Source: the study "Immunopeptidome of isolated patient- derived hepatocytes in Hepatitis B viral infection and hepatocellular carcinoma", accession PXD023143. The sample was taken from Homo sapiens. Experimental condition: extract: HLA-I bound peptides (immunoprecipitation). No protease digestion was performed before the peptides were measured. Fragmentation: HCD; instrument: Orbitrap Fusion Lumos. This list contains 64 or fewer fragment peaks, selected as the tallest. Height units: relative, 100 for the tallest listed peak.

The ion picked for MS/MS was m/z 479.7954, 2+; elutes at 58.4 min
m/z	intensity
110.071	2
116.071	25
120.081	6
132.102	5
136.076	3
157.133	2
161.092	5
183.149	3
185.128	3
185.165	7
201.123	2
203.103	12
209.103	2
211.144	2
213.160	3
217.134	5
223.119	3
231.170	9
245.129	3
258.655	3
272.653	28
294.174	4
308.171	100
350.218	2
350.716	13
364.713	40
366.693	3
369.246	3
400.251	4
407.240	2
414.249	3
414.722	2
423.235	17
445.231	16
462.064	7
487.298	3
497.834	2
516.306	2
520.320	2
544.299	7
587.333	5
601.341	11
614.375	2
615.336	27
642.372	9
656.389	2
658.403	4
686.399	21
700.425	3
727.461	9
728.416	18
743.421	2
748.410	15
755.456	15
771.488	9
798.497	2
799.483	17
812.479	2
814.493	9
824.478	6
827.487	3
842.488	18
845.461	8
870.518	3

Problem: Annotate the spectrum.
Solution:
imm(H): 110.07
y1: 132.10
internal AL-28: 157.13
internal AL: 185.13
b2: 209.10
y2-18: 213.16
b4^2: 223.12
y2: 231.17
b5^2: 272.65
b3: 308.17
b7^2: 364.71
internal AVHV: 407.24
b8^2: 414.25
b4: 445.23
a5: 516.31
b5: 544.30
b6: 615.34
a7: 700.43
b7: 728.42
b8: 827.49

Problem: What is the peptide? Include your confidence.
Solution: HAVHVALVL (confidence 99%)

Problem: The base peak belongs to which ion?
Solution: The m/z 308.171 peak is b3, meaning the first 3 residues (HAV), charge 1+.

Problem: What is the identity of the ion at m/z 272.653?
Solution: That's b5^2 at m/z 272.653, in other words the first 5 residues (HAVHV), charge 2+.